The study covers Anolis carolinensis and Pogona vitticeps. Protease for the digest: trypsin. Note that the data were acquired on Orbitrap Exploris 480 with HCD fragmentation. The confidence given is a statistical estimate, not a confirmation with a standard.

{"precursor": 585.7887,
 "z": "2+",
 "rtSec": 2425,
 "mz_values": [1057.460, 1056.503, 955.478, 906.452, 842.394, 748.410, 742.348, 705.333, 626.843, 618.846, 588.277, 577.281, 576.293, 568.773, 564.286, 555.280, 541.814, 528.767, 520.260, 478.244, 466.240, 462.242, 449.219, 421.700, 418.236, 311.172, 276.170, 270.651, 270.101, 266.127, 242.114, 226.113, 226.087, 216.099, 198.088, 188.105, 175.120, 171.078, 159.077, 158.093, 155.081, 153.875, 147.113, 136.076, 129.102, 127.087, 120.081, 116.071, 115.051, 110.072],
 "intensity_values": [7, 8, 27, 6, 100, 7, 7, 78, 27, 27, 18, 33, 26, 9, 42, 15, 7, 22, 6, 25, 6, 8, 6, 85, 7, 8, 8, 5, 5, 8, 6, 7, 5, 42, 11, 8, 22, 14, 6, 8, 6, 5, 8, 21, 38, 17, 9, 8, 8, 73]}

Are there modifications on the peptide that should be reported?
Yes, the peptide is modified: carbamylation on the N-terminus.

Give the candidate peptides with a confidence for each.
[Carbamyl]-ATLHENWTR (probable, 90%)

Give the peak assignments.
110.072: H immonium; 115.051: b1; 158.093: y1-NH3; 175.120: y1; 188.105: a2; 198.088: b2-H2O; 216.099: b2; 276.170: y2; 311.172: b3-H2O; 421.700: y6^2; 462.242: y3; 466.240: b4; 478.244: y7^2; 520.260: y8-NH3^2; 528.767: y8^2; 576.293: y4; 577.281: prec-NH3^2; 705.333: y5; 842.394: y6; 955.478: y7

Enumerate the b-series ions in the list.
b1, b2 and b4.

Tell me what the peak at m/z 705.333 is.
m/z 705.333 is labelled y5, which refers to the last 5 residues (ENWTR), charge 1+.